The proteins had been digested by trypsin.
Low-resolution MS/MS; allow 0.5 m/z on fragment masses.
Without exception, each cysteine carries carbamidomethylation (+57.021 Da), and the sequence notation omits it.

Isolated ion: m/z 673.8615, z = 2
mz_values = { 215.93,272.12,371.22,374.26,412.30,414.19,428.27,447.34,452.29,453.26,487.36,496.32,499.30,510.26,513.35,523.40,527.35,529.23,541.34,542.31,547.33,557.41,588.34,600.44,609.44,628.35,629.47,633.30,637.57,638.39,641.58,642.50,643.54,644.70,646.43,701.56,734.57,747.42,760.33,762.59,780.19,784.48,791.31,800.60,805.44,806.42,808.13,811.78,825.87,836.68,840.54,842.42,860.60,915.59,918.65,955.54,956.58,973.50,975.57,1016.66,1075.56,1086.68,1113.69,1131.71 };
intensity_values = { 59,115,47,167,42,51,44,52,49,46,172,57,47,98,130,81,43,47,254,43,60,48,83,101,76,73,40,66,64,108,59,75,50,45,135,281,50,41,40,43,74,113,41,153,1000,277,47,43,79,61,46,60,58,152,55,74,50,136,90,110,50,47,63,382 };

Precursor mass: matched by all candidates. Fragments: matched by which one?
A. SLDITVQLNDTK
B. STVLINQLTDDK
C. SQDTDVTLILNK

C, SQDTDVTLILNK. Matches (b and y ions) = 2 for A, 1 for B and 15 for C.

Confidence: high, 99%
Fragment annotation: 374.26 is y_3, 487.36 is y_4, 600.44 is y_5, 701.56 is y_6, 800.60 is y_7, 915.59 is y_8, 1016.66 is y_9, 1131.71 is y_10, 547.33 is b_5, 646.43 is b_6, 747.42 is b_7, 973.50 is b_9, 1086.68 is b_10, 1113.69 is y_10-H2O, 414.19 is b_4-H2O, 529.23 is b_5-H2O, 628.35 is b_6-H2O, 842.42 is b_8-H2O, 955.54 is b_9-H2O, 629.47 is b_6-H2O 13C